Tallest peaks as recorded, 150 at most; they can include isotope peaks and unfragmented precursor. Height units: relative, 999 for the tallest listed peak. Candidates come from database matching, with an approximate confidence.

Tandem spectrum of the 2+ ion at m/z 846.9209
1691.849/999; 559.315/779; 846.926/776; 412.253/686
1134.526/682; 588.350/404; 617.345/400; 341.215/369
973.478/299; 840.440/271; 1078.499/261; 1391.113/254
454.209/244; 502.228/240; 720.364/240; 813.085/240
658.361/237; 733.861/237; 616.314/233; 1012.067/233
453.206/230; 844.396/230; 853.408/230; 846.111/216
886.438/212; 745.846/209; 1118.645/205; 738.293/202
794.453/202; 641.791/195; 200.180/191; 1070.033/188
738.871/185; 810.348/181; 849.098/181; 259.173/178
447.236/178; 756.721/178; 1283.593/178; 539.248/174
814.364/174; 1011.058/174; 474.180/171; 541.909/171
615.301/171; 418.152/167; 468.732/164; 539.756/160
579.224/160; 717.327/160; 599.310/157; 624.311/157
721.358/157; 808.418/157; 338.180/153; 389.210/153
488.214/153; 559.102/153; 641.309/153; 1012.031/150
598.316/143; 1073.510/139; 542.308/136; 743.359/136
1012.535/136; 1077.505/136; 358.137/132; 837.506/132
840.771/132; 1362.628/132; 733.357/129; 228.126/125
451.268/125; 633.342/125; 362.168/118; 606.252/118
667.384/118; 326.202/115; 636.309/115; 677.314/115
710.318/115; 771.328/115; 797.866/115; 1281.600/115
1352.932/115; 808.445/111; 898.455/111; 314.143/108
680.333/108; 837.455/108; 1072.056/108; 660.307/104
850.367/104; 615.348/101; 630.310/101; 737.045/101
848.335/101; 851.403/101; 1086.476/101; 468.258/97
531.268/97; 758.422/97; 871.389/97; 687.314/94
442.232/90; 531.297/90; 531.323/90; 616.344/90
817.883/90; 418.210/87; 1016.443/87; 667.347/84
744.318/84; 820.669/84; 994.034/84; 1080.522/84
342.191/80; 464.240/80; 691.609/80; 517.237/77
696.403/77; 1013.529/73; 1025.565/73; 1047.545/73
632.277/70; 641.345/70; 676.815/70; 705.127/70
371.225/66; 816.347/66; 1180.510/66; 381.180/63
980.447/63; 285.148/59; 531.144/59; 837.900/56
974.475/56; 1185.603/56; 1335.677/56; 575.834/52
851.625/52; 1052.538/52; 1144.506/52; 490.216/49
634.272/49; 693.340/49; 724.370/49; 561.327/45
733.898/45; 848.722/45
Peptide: NIIAFGPEMPGIDYR (confident)
PTMs: none; Error: -4.1 ppm; Matched intensity: 22%; Measured neutral mass: 1691.827 Da; Order not shown by the fragments: N1-I2, P10-I12, Y14-R15
Matched peaks: 338.180: y2; 341.215: b3; 412.253: b4; 453.206: y3; 531.323: a5; 539.248: y9 2+; 559.315: b5; 588.350: a6; 599.310: b6-NH3; 616.344: b6; 676.815: y12 2+; 677.314: y12 2+ isotope; 720.364: y6; 733.357: y13 2+; 837.900: parent-H2O 2+; 851.403: y7; 973.478: b9; 974.475: b9 isotope; 980.447: y8; 1077.505: y9; 1134.526: y10; 1281.600: y11

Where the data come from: The protease used was trypsin.